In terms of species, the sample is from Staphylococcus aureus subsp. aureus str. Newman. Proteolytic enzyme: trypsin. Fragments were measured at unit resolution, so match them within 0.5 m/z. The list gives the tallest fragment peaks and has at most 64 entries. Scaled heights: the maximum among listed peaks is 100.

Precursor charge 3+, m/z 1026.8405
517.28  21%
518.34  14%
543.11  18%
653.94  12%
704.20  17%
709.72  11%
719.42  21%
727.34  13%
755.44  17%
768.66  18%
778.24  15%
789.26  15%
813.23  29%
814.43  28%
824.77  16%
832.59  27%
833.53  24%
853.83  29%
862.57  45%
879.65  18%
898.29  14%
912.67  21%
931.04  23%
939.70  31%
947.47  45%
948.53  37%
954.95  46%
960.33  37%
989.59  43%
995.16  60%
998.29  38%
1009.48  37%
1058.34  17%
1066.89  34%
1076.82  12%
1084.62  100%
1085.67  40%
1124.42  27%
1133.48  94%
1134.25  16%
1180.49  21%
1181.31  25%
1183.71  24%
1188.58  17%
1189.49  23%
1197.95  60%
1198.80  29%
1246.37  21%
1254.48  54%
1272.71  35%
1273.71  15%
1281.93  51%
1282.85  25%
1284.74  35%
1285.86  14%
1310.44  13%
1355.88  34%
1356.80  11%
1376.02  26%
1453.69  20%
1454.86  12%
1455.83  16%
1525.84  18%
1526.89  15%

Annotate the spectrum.
517.28 is y(4), 719.42 is y(6) +SD, 832.59 is y(7) +I, 947.47 is y(8) +D, 1084.62 is y(9) +H, 1183.71 is y(10) +V, 1284.74 is y(11) +T, 1355.88 is y(12) +A, 1525.84 is y(14) +AV, 1133.48 is y(21)^2, 1197.95 is y(22)^2 +E, 1254.48 is y(23)^2 +L, 1376.02 is y(25)^2 +DK, 960.33 is y(26)^3 +Q, 813.23 is b(15)^2, 862.57 is b(16)^2 +V, 898.29 is b(17)^2 +A, 998.29 is b(19)^2 +TV, 1066.89 is b(20)^2 +H, 1281.93 is b(24)^2, 768.66 is b(14)-H2O^2, 939.70 is b(18)-H2O^2, 1272.71 is b(24)-H2O^2, 543.11 is y(9)^2 or y(15)^3, 1124.42 is b(21)^2 or y(21)-H2O^2, 1085.67 is y(9)+i, 1285.86 is y(11)+i, 1356.80 is y(12)+i, 1526.89 is y(14)+i

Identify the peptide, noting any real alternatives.
1. SLQDKLENSNGEHTAVATVHDISDTIQR	0.99

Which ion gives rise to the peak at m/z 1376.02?
Peak m/z 1376.02 -> y(25)^2: the last 25 residues (DKLENSNGEHTAVATVHDISDTIQR), charge 2+.

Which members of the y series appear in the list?
y4, y6, y7, y8, y9, y10, y11, y12, y14, y21, y22, y23, y25 and y26.

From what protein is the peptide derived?
ATP-dependent Clp protease ATP-binding subunit ClpL (clpL, Q99R88), residues 367 to 394.

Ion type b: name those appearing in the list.
b15, b16, b17, b19, b20 and b24.